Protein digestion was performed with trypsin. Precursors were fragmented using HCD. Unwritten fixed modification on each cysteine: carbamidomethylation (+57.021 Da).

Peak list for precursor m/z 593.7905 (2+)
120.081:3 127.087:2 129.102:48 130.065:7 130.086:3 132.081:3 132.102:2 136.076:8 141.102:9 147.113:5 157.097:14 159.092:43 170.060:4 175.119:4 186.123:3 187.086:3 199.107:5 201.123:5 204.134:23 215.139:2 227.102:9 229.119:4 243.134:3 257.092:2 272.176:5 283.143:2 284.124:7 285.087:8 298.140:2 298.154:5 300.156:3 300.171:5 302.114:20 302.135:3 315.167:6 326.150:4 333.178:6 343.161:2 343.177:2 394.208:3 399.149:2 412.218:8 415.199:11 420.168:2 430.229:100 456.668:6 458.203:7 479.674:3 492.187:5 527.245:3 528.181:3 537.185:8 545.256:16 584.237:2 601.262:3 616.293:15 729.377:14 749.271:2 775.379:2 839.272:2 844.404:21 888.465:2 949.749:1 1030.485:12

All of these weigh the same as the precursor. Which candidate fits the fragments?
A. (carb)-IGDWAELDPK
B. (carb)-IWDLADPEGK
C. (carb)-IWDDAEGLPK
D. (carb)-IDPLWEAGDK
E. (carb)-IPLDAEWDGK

Option B.

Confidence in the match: 0.99
Matched peaks: a(1) at 129.102; y(1)-NH3 at 130.086; y(1) at 147.113; b(1) at 157.097; W immonium at 159.092; y(2)-H2O at 186.123; internal PE-CO at 199.107; internal DL-CO at 201.123; y(2) at 204.134; internal PE at 227.102; internal DL at 229.119; internal ADP at 284.124; internal DLA at 300.156; internal WD at 302.114; y(3)-H2O at 315.167; y(3) at 333.178; b(2) at 343.177; internal DPEG at 399.149; y(4)-H2O at 412.218; internal WDL at 415.199; y(4) at 430.229; b(3) at 458.203; y(5)-H2O at 527.245; y(5) at 545.256; y(6) at 616.293; y(7) at 729.377; y(8) at 844.404; y(9) at 1030.485